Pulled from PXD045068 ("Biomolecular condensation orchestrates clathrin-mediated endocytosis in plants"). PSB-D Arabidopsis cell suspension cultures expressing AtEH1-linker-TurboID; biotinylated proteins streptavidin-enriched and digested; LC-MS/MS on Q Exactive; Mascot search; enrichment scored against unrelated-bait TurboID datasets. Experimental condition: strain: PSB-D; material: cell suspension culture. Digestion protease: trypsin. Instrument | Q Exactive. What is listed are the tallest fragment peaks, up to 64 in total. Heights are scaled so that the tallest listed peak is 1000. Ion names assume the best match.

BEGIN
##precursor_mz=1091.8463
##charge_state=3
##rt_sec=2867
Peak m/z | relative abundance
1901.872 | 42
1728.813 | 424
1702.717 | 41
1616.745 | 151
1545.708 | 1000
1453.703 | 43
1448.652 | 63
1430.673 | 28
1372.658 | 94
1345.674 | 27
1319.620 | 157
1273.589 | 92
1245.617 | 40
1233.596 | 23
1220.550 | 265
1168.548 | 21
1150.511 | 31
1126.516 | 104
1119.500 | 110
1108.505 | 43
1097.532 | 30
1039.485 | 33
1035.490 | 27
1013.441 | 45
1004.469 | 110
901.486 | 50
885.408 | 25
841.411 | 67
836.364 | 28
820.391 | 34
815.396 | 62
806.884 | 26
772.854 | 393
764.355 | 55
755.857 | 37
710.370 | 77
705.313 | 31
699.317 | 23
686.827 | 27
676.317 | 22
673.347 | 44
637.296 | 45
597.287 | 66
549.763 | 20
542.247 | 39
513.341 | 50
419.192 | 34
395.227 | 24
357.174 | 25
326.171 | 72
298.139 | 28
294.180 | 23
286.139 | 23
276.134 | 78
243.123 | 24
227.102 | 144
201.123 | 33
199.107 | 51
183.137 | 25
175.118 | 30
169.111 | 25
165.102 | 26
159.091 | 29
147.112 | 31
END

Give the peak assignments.
147.112 [y1]; 199.107 [internal PE-CO]; 201.123 [internal VT]; 227.102 [internal PE]; 276.134 [b2]; 286.139 [internal GDL]; 294.180 [y2]; 298.139 [internal APE]; 326.171 [internal PEV]; 357.174 [internal GDLA]; 395.227 [y3]; 419.192 [internal FVGD]; 542.247 [internal PEVTD]; 597.287 [y5]; 637.296 [b11++]; 686.827 [b12++]; 710.370 [y6]; 772.854 [b14++]; 820.391 [b15-H2O++]; 841.411 [y7]; 1004.469 [y8]; 1013.441 [b9]; 1108.505 [b10-H2O]; 1119.500 [y9]; 1126.516 [b10]; 1220.550 [y10]; 1273.589 [b11]; 1319.620 [y11]; 1372.658 [b12]; 1448.652 [y12]; 1545.708 [y13]; 1616.745 [y14]; 1728.813 [b16]; 1901.872 [y17]

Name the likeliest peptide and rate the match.
FQTEGPDHTIFVGDLAPEVTDYMLSDTFK (secure, 99%)

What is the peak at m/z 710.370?
The m/z 710.370 peak is y6, meaning the last 6 residues (LSDTFK), charge 1+.

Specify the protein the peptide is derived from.
Polyadenylate-binding protein RBP45A (RBP45A, Q9FPJ8), residues 147 to 175; the same sequence is also encoded elsewhere (other genes: 2).

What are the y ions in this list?
y1, y2, y3, y5, y6, y7, y8, y9, y10, y11, y12, y13, y14 and y17.

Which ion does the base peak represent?
Peak m/z 1545.708 -> y13: the last 13 residues (PEVTDYMLSDTFK), charge 1+.